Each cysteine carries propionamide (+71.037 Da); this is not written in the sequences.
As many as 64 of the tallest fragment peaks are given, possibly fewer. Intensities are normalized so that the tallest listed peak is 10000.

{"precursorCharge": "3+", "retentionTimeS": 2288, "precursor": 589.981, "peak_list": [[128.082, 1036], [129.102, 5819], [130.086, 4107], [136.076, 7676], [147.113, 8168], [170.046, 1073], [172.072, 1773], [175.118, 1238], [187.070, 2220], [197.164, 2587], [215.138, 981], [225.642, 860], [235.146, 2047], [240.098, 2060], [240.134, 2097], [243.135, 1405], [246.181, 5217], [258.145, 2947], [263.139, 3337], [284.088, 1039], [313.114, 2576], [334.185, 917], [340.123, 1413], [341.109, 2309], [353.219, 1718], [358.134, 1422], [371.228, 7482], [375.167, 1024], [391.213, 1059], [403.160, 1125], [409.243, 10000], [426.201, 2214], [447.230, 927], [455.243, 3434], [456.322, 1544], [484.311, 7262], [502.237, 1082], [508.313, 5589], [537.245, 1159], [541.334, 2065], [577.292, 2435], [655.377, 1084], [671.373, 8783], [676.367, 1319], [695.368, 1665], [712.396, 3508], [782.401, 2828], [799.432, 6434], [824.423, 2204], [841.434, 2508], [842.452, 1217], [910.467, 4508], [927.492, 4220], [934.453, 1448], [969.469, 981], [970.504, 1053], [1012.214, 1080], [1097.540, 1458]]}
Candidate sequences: {"KEIIGNGEQQYVYVK": "near certain, 99%"}
Mods: none
Intensity explained: 73%
Precursor neutral mass: 1766.921 Da
Ions assigned: 129.102 -> y(1)-18, 130.086 -> y(1)-17, 136.076 -> immonium Y, 147.113 -> y(1), 172.072 -> internal GN, 187.070 -> internal GE, 215.138 -> internal EI-28, 240.134 -> b(2)-18, 243.135 -> internal EI, 246.181 -> y(2), 258.145 -> b(2), 263.139 -> internal YV, 353.219 -> b(3)-18, 358.134 -> internal GNGE, 371.228 -> b(3), 409.243 -> y(3), 426.201 -> internal YVY, 484.311 -> b(4), 508.313 -> y(4), 541.334 -> b(5), 655.377 -> b(6), 671.373 -> y(5), 695.368 -> b(7)-17, 712.396 -> b(7), 782.401 -> y(6)-17, 799.432 -> y(6), 841.434 -> b(8), 910.467 -> y(7)-17, 927.492 -> y(7)

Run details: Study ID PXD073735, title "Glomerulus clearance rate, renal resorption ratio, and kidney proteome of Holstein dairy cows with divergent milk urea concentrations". Biological source: Bos taurus. Experimental condition: strain: German Holstein; material: kidney cortex and medulla; medium: total mixed ration, 15% crude protein. Protease used: trypsin. Instrument = Q Exactive HF.